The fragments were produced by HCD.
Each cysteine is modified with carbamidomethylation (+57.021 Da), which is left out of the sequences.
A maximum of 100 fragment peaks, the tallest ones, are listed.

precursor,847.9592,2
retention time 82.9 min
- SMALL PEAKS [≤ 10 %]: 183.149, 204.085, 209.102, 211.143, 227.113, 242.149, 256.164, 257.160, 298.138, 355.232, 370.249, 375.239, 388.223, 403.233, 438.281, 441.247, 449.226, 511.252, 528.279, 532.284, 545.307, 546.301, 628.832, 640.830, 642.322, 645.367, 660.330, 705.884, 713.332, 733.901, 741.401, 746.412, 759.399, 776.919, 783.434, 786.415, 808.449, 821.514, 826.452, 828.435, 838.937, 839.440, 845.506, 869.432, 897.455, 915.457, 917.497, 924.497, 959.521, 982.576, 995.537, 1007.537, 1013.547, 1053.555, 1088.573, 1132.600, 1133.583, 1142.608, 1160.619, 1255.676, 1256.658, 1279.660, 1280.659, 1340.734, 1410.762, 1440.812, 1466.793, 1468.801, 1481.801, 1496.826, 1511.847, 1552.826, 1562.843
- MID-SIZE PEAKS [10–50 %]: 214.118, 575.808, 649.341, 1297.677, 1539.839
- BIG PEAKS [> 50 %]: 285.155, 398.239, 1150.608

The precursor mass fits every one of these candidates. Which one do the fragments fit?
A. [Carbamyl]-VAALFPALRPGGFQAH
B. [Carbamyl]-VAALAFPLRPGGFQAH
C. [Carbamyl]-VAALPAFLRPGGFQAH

Candidate A. Count of matched b and y ions: 22 for A, 18 for B and 18 for C.

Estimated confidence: very strong, 99%
What each peak is: 227.113 = y2 | 713.332 = y7 | 869.432 = y8 | 1053.555 = y10 | 1150.608 = y11 | 575.808 = y11++ | 1297.677 = y12 | 649.341 = y12++ | 1410.762 = y13 | 705.884 = y13++ | 1481.801 = y14 | 741.401 = y14++ | 1552.826 = y15 | 776.919 = y15++ | 214.118 = b2 | 285.155 = b3 | 398.239 = b4 | 545.307 = b5 | 982.576 = b9 | 1340.734 = b13 | 1468.801 = b14 | 1539.839 = b15 | 209.102 = y2-H2O | 1133.583 = y11-NH3 | 1280.659 = y12-NH3 | 640.830 = y12-NH3++ | 257.160 = a3 | 1440.812 = a14 | 1511.847 = a15 | 839.440 = precursor-NH3++ | 256.164 = internal AAL | 403.233 = internal AALF | 438.281 = internal PALR